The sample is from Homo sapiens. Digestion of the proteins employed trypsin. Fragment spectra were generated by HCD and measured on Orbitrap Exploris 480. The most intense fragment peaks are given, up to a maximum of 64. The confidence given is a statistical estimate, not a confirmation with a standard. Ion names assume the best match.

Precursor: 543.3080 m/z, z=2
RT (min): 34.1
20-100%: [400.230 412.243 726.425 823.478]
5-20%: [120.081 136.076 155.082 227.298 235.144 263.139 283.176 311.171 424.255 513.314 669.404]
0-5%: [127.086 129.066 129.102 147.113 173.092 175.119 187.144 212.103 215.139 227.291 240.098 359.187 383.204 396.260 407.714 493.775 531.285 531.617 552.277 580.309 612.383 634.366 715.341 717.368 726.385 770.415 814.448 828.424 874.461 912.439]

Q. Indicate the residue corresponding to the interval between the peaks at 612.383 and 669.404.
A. Taking the difference yields 57.021, in agreement with glycine (G), residue mass 57.021.

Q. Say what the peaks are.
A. 175.119 -> y1 +R, 400.230 -> y4 +PGA, 513.314 -> y5 +L, 612.383 -> y6 +V, 669.404 -> y7 +G, 726.425 -> y8 +G, 823.478 -> y9 +P, 412.243 -> y9^2+, 493.775 -> y10^2+ +Y, 263.139 -> b2 +VY, 383.204 -> y4-NH3, 235.144 -> a2, 127.086 -> internal PG-CO, 129.066 -> internal GA, 155.082 -> internal PG, 212.103 -> internal PGG, 311.171 -> internal PGGV, 424.255 -> internal PGGVL, 136.076 -> imm(Y)

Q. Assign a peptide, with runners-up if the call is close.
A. VYPGGVLPGAR
Reliability: almost certain

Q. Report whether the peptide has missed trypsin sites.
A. Count: 0.